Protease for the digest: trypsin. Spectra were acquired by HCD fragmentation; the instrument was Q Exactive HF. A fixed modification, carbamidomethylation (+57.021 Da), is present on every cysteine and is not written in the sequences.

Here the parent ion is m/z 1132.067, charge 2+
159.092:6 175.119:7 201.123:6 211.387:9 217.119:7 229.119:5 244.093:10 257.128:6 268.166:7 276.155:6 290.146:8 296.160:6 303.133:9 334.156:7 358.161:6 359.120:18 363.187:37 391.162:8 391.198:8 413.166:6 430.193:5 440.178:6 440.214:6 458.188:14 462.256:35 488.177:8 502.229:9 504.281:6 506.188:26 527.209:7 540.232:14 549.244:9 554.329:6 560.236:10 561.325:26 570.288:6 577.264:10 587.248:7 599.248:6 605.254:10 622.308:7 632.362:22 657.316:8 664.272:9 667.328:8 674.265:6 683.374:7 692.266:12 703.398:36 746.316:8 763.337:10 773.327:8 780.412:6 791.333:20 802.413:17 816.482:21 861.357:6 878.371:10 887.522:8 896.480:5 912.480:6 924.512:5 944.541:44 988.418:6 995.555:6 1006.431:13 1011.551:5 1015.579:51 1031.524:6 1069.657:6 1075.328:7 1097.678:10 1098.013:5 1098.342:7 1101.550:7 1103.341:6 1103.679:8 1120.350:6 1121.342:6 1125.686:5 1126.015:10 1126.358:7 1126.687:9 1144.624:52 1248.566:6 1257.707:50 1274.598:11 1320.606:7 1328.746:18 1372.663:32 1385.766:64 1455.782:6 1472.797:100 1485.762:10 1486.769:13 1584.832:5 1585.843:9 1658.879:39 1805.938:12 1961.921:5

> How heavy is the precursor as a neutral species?
2262.119 Da; that is (m/z − 1.00728) times 2.

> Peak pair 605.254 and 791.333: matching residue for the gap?
For a gap of 186.079, the match is tryptophan (W), with residue mass 186.079.

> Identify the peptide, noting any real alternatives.
- VDGGEFWSGALEAGAIAAVVSEK [0.99]

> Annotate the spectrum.
276.16 -> y2, 363.19 -> y3, 462.26 -> y4, 561.33 -> y5, 632.36 -> y6, 703.40 -> y7, 816.48 -> y8, 887.52 -> y9, 944.54 -> y10, 1015.58 -> y11, 1144.62 -> y12, 1257.71 -> y13, 1328.75 -> y14, 1385.77 -> y15, 1472.80 -> y16, 1658.88 -> y17, 1805.94 -> y18, 458.19 -> b5, 605.25 -> b6, 791.33 -> b7, 878.37 -> b8, 1006.43 -> b10, 1248.57 -> b12, 1455.78 -> y16-NH3, 440.18 -> b5-H2O, 587.25 -> b6-H2O, 773.33 -> b7-H2O, 988.42 -> b10-H2O, 430.19 -> a5, 577.26 -> a6, 763.34 -> a7, 244.09 -> internal GGE, 334.16 -> internal FW, 359.12 -> internal DGGE, 391.16 -> internal GGEF, 159.09 -> immonium W

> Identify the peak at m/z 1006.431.
What appears at m/z 1006.431 is b10, namely the first 10 residues (VDGGEFWSGA), charge 1+.

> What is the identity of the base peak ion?
The ion y16 gives the peak at m/z 1472.797; it corresponds to the last 16 residues (SGALEAGAIAAVVSEK), charge 1+.

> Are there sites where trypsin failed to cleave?
None present.

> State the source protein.
UDP-N-acetylmuramoyl-L-alanyl-D-glutamate--2,6-diaminopimelate ligase (murE, Q55469), residues 59 to 81.